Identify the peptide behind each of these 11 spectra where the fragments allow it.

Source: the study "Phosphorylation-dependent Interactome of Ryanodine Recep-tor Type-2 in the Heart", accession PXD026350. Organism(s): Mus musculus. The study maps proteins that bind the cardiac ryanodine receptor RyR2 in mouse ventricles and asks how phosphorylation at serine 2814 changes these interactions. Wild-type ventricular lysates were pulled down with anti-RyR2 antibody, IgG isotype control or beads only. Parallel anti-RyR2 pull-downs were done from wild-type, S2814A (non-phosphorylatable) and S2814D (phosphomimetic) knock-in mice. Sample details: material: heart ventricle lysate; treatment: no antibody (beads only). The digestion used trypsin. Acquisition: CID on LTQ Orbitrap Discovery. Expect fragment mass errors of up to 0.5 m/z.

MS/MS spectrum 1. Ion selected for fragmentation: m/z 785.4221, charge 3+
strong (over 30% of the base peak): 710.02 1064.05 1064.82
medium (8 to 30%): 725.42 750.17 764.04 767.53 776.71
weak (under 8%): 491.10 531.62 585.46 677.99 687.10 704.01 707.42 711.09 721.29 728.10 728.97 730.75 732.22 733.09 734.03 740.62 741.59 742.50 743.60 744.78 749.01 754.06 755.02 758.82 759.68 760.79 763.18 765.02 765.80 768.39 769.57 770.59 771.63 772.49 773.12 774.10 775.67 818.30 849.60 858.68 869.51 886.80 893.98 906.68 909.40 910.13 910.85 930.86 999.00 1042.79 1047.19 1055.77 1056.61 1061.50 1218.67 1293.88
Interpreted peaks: 909.40 (y8); 1064.05 (y19²⁺); 710.02 (y19³⁺ or y13-H2O²⁺)
Peptide matches:
#1 (cam)-VAPEEHPTLLTEAPLNPKANR (prob. 35%)
#2 something unlisted (prob. 65%)

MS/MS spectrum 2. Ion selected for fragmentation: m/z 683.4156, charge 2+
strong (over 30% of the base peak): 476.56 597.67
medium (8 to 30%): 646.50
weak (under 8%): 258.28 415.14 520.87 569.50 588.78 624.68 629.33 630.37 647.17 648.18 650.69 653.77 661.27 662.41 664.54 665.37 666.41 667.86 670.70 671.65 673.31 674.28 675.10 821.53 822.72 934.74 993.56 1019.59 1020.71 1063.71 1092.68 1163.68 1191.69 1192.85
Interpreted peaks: 569.50 (y5); 476.56 (y8²⁺); 597.67 (y10²⁺); 993.56 (b8); 1092.68 (b9); 1191.69 (b10); 664.54 (y6-H2O); 665.37 (y6-NH3); 821.53 (y7-NH3); 674.28 (precursor-H2O²⁺); 822.72 (y7-NH3+i); 1192.85 (b10+i)
Peptide matches:
#1 (cam)-DLEIRIPVVVR (prob. 85%)
#2 something unlisted (prob. 15%)
Protein match: Succinate--CoA ligase [ADP-forming] subunit beta, mitochondrial (Sucla2, Q9Z2I9)
Species: Mus musculus

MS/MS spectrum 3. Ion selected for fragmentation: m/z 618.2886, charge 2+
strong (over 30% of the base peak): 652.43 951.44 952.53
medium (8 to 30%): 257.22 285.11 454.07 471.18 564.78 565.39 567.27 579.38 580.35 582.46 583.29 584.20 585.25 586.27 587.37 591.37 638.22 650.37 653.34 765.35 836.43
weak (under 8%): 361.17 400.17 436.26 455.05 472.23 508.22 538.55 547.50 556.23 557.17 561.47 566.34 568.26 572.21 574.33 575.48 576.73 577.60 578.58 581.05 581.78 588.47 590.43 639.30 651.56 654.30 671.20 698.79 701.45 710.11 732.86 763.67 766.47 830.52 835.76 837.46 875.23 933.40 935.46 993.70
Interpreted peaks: 361.17 (y3); 508.22 (y4); 565.39 (y5); 652.43 (y6); 765.35 (y7); 836.43 (y8); 951.44 (y9); 285.11 (b2); 400.17 (b3); 471.18 (b4); 584.20 (b5); 933.40 (y9-H2O); 454.07 (b4-NH3); 567.27 (b5-NH3); 257.22 (a2); 455.05 (b4-NH3+i); 472.23 (b4+i); 568.26 (b5-NH3+i); 585.25 (b5+i); 766.47 (y7+i); 837.46 (y8+i); 952.53 (y9+i)
Peptide matches:
#1 (cam)-NIDALSGM(ox)EGR (prob. 55%)
#2 something unlisted (prob. 45%)

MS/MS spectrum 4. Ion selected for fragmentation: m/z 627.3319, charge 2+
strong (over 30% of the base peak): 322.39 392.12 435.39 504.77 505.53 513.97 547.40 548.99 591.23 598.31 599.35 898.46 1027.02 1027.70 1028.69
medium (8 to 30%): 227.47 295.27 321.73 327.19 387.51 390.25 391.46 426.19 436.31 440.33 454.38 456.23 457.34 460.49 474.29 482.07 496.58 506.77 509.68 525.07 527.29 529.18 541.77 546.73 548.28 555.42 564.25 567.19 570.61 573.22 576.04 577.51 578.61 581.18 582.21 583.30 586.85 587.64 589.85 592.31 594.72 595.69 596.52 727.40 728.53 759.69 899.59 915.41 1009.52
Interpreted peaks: 322.39 (y2); 435.39 (y3); 598.31 (y4); 727.40 (y5); 898.46 (y7); 1027.70 (y8); 527.29 (b5); 1009.52 (y8-H2O); 915.41 (b8-NH3); 899.59 (y7+i); 1028.69 (y8+i)
Peptide matches:
#1 LIEGNEYIFR (prob. 85%)
#2 something unlisted (prob. 15%)

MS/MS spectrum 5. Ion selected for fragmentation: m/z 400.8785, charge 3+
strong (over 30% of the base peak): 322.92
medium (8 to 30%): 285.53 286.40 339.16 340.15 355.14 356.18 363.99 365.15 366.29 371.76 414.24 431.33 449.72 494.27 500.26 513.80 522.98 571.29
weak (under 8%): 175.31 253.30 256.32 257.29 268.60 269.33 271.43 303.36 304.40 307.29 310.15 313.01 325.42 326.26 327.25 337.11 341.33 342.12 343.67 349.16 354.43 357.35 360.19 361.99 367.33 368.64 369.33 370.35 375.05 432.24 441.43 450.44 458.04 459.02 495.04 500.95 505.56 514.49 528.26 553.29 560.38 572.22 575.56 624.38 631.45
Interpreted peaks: 431.33 (y3); 560.38 (y4); 631.45 (y5); 494.27 (y8²⁺); 414.24 (b3); 513.80 (b8²⁺); 449.72 (b7²⁺ or y7-H2O²⁺); 432.24 (y3+i)
Peptide matches:
#1 (cam)-RAERAEQQR (prob. 60%)
#2 something unlisted (prob. 40%)

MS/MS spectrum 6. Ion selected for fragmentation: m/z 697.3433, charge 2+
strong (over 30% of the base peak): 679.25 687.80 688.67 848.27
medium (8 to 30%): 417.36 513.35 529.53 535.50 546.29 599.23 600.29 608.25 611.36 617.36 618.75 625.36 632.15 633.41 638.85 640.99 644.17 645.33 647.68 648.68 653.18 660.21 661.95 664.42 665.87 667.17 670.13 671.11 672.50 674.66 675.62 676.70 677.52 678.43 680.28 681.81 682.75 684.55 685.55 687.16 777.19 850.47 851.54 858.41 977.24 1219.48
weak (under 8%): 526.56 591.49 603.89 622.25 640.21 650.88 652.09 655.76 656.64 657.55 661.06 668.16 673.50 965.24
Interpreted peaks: 417.36 (y3); 546.29 (y4); 617.36 (y5); 858.41 (y7); 777.19 (b6); 848.27 (b7); 977.24 (b8); 1219.48 (b10); 599.23 (y5-H2O); 600.29 (y5-NH3)
Peptide matches:
#1 N(deam)QYEQLAEKNR (prob. 65%)
#2 NQ(deam)YEQLAEKNR (prob. 25%)
The peaks do not settle the modification site.
Protein match: Keratin, type I cytoskeletal 10 (Krt10, P02535)
Species: Mus musculus

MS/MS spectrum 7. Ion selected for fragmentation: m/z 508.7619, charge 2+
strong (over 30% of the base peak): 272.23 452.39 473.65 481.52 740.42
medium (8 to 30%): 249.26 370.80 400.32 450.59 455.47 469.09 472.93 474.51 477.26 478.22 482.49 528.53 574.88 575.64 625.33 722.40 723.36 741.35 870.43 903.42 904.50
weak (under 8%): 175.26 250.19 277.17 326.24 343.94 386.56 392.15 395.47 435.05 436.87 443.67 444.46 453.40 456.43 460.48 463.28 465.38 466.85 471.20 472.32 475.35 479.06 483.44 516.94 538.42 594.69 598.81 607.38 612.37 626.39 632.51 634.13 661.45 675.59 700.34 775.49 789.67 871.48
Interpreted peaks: 625.33 (y5); 740.42 (y6); 370.80 (y6²⁺); 903.42 (y7); 452.39 (y7²⁺); 277.17 (b2); 392.15 (b3); 700.34 (b5); 870.43 (b7); 722.40 (y6-H2O); 249.26 (a2); 626.39 (y5+i); 723.36 (y6-H2O+i); 741.35 (y6+i); 871.48 (b7+i); 904.50 (y7+i)
Peptide matches:
#1 LYDNH(cam)LGK (prob. 70%)
#2 something unlisted (prob. 30%)

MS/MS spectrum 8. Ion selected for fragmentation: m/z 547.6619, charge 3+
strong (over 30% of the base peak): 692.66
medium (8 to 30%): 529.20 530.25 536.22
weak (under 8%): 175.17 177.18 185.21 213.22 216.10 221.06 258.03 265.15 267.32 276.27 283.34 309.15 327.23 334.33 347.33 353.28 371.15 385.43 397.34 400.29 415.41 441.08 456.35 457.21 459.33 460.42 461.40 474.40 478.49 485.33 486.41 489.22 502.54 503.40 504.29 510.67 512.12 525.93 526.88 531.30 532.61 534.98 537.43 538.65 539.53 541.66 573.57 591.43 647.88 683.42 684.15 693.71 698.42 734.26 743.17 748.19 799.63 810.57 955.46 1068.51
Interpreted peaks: nothing assigned
Peptide matches: unassigned

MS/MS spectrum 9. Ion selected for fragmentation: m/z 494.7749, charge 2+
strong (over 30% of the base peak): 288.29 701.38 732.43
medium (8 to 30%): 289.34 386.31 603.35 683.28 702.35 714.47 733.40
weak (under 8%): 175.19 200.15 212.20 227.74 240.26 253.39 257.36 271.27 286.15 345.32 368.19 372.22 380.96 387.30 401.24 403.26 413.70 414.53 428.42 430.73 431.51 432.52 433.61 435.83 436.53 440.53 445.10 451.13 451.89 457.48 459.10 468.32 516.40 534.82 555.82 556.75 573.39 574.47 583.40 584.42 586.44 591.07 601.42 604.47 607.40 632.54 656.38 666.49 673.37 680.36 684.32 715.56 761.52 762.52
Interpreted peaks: 175.19 (y1); 288.29 (y2); 403.26 (y3); 516.40 (y4); 603.35 (y5); 732.43 (y6); 257.36 (b2); 386.31 (b3); 701.38 (b6); 271.27 (y2-NH3); 714.47 (y6-H2O); 368.19 (b3-H2O); 683.28 (b6-H2O); 604.47 (y5+i); 702.35 (b6+i); 715.56 (y6-H2O+i); 733.40 (y6+i)
Peptide matches:
#1 (cam)-AKESLDLR (prob. 70%)
#2 something unlisted (prob. 30%)

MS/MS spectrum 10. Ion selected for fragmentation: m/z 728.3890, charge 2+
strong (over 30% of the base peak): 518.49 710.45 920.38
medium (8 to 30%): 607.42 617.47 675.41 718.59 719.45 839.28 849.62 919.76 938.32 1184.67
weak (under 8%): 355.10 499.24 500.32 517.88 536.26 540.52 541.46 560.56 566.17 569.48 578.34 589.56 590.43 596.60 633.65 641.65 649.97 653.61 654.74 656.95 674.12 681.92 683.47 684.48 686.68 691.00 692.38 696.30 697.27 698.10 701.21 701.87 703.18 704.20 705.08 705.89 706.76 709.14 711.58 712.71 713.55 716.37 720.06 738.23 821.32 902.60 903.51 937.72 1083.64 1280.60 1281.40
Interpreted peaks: 518.49 (y4); 617.47 (y5); 718.59 (y6); 849.62 (y7); 920.38 (y8); 1083.64 (y9); 1184.67 (y10); 536.26 (b4); 607.42 (b5); 839.28 (b7); 938.32 (b8); 902.60 (y8-H2O); 903.51 (y8-NH3); 821.32 (b7-H2O); 710.45 (a6)
Peptide matches:
#1 (cam)-LTTYAMTVPFVR (prob. 65%)
#2 something unlisted (prob. 35%)

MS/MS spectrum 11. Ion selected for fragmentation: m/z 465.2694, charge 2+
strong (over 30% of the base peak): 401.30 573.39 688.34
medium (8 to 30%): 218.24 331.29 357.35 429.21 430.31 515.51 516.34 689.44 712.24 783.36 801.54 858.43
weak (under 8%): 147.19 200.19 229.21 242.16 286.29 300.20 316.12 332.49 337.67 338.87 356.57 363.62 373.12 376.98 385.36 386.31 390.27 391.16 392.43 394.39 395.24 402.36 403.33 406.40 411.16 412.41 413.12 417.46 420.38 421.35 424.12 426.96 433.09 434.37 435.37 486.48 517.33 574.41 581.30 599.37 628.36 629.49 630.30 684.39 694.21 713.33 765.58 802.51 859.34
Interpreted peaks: 147.19 (y1); 331.29 (y3); 573.39 (y5); 357.35 (b3); 599.37 (b5); 783.36 (b7); 581.30 (b5-H2O); 574.41 (y5+i)
Peptide matches:
#1 (cam)-GELLEAIK (prob. 20%)
#2 GELLE(cam)AIK (prob. 10%)
#3 something unlisted (prob. 70%)
The peaks do not settle the modification site.